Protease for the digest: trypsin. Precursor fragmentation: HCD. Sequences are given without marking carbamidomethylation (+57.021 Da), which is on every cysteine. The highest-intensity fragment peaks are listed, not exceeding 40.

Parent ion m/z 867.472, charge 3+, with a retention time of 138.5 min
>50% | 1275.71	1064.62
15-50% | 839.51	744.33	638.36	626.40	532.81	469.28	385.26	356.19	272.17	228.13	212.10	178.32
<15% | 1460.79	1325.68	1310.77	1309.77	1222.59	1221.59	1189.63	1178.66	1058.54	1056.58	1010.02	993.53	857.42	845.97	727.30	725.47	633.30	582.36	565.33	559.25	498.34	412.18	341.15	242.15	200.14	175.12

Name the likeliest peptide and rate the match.
NLQILPENAFGQPNPQNVQIIPR
Confidence: almost certain

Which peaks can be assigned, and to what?
175.12: y1, 200.14: a2, 212.10: PN internal, 228.13: b2, 242.15: LQ internal, 272.17: y2, 341.15: PEN internal, 356.19: b3, 385.26: y3, 412.18: PENA internal, 469.28: b4, 498.34: y4, 532.81: y9(2+), 559.25: PENAF internal, 565.33: b5-NH3, 582.36: b5, 626.40: y5, 638.36: y11(2+), 725.47: y6, 839.51: y7, 993.53: b9, 1010.02: y18(2+), 1064.62: y9, 1178.66: y10, 1275.71: y11, 1325.68: b12, 1460.79: y13

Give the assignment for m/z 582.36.
Assignment for m/z 582.36: b5, i.e. the first 5 residues (NLQIL), charge 1+.